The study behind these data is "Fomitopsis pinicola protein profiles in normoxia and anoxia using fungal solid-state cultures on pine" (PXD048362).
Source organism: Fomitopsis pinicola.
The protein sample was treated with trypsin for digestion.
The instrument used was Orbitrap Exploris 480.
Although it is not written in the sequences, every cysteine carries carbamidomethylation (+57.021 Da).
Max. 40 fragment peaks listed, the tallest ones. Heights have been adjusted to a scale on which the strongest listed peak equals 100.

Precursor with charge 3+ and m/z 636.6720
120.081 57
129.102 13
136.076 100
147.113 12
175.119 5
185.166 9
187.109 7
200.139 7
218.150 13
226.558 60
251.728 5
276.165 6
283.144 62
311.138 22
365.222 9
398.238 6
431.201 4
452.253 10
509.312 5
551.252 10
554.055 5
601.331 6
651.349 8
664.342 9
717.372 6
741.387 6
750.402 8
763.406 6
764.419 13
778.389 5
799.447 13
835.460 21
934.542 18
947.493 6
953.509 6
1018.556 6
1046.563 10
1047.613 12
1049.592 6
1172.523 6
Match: YFVEQGHLVALAQSFAK
Chance of being right: 99%
Alternatives: n/a
Modifications: none
Elemental formula: C90H134N22O24
Calculated mass: 1906.9941 Da
Precursor mass error: +0.0 ppm
Explained intensity: 68%
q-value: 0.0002
Neutral mass: 1906.994 Da
Residues the ladder does not order: Y1-F2, V3-H7, A12-Q13
Peaks accounted for:
imm. F 120.08
y1-H2O 129.10
imm. Y 136.08
y1 147.11
y2-H2O 200.14
y2 218.15
a2 283.14
b2 311.14
y3 365.22
b7++ 431.20
y4 452.25
y6 651.35
y14-NH3++ 741.39
b14-H2O++ 763.41
y7 764.42
y15++ 799.45
y8 835.46
y9 934.54
y10 1047.61